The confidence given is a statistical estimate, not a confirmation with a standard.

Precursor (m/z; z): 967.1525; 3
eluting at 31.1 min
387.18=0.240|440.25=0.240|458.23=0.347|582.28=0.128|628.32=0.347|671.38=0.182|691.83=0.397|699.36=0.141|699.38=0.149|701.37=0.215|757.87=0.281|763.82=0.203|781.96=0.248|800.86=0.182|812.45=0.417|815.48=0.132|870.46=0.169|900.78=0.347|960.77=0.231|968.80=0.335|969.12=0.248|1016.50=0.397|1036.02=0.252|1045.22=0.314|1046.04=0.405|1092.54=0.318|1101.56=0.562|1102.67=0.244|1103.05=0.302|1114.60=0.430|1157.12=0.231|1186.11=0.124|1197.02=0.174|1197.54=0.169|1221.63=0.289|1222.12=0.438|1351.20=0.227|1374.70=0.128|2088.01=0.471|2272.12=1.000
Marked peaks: 2088.01 = y(20) | 2272.12 = y(22) | 1186.11 = y(23)^2 | 1221.63 = y(24)^2 | 458.23 = b(4) | 628.32 = b(6) | 699.36 = b(7) | 812.45 = b(8) | 1036.02 = y(20)-NH3^2 | 1092.54 = y(21)-NH3^2
What it could be: {"SIQEAVALGSPGYIANTVGASIDHELMR": 0.60}

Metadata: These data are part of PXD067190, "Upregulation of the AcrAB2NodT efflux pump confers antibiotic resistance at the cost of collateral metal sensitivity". This one is from Caulobacter vibrioides. Conditions of this sample: material: whole cells (total protein fraction). Protease used: trypsin. Acquisition instrument: timsTOF Pro.